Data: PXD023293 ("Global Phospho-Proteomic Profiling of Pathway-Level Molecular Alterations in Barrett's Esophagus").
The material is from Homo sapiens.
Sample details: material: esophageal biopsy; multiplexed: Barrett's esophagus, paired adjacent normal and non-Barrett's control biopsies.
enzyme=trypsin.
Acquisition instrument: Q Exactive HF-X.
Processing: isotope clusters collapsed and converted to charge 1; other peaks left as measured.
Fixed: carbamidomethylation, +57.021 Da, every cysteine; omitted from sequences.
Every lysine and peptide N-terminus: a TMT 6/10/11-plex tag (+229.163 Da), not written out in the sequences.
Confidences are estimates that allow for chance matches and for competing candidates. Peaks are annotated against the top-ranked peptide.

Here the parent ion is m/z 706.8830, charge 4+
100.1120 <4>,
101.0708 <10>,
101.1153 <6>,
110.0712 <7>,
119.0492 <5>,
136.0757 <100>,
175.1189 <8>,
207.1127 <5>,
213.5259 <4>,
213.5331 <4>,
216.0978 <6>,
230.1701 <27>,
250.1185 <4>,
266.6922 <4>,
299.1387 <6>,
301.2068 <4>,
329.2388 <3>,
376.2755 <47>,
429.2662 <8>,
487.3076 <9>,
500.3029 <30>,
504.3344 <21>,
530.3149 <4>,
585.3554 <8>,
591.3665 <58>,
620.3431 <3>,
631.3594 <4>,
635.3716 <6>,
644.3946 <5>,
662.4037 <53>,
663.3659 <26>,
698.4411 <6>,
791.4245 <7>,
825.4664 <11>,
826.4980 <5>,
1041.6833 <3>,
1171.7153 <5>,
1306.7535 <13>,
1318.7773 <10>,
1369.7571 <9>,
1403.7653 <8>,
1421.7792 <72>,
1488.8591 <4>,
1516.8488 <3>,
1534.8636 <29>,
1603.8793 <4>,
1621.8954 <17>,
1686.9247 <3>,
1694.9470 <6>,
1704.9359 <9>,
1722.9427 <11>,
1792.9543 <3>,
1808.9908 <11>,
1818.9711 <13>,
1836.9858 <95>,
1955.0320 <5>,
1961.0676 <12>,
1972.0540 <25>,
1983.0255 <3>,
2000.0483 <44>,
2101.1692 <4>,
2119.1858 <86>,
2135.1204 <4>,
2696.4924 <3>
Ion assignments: y_1 = 376.2755, y_2 = 504.3344, y_3 = 591.3665, y_4 = 662.4037, y_5 = 825.4664, b_1 = 301.2068, b_2 = 429.2662, b_3 = 500.3029, b_4 = 663.3659, b_5 = 791.4245, b_8 = 1306.7535, b_9 = 1421.7792, b_10 = 1534.8636, b_11 = 1621.8954, b_12 = 1722.9427, b_13 = 1836.9858, b_14 = 2000.0483, y_2-17 = 487.3076, y_4-18 = 644.3946, b_9-18 = 1403.7653, b_10-18 = 1516.8488, b_11-18 = 1603.8793, b_12-18 = 1704.9359, b_13-18 = 1818.9711, b_14-17 = 1983.0255, a_4 = 635.3716, a_12 = 1694.9470, a_13 = 1808.9908, a_14 = 1972.0540, int. TN = 216.0978, int. GKD = 530.3149, int. TGKD = 631.3594, immonium Q = 101.0708, immonium Y = 136.0757, cleaved tag = 230.1701
Putative peptide: AQAYQTGKDISTNYYASQK
ID confidence: 99%
Other candidates: none
Mods: only the fixed ones
Formula: C117[13C]12H201N28[15N]3O39
Precursor error: +0.6 ppm
Matched intensity: 77%
Cleavages seen: 16 of 18
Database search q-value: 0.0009
Protein: Endoplasmin (HSP90B1, P14625)
Protein positions: 664-682
Precursor neutral mass: 2823.503 Da
Order not shown by the fragments: T6-K8